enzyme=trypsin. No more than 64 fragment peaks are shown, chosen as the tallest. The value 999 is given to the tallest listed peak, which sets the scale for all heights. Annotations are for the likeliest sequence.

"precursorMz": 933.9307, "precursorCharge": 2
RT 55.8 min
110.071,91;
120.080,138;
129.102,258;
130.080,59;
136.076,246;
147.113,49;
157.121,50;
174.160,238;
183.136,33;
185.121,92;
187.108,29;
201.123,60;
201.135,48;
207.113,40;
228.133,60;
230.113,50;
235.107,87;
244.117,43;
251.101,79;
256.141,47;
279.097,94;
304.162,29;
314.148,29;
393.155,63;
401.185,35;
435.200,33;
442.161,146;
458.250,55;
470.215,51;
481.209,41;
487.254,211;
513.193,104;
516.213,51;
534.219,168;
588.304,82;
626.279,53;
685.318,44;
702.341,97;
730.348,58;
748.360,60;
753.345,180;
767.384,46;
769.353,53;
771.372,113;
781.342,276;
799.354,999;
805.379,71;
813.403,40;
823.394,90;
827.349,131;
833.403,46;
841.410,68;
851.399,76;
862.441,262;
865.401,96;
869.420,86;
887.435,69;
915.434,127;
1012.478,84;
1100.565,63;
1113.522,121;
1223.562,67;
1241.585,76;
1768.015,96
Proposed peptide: unassigned
Neutral mass: 1865.847 Da